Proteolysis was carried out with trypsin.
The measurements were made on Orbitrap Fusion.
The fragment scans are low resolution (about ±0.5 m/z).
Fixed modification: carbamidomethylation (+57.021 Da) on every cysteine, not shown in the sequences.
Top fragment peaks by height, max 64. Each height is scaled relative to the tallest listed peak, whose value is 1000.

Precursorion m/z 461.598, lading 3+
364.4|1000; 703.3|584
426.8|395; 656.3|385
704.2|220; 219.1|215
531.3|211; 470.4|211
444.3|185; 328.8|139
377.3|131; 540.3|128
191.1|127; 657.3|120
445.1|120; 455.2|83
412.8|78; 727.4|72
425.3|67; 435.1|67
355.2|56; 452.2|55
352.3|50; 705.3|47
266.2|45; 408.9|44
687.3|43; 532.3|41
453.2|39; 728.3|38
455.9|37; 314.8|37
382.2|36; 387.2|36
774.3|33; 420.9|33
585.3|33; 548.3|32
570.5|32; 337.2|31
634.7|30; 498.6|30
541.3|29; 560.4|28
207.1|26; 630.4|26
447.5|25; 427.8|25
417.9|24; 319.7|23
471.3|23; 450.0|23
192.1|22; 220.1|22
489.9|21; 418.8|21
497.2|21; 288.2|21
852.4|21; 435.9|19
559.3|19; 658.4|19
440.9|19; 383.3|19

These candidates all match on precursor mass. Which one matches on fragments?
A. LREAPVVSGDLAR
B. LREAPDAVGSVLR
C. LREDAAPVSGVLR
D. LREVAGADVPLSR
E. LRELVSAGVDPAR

(C)
Ion types: b and y; matched: 8 for A, 13 for B, 18 for C, 2 for D and 1 for E.

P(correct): 0.99
Peak annotations: y2 288.2 | b6²⁺ 328.8 | y7²⁺ 364.4 | b7²⁺ 377.3 | y3 387.2 | b8²⁺ 426.8 | y4 444.3 | b9²⁺ 470.4 | y5 531.3 | y5+i 532.3 | b5 585.3 | y6 630.4 | b6 656.3 | b6+i 657.3 | y7 727.4 | y7+i 728.3 | b8 852.4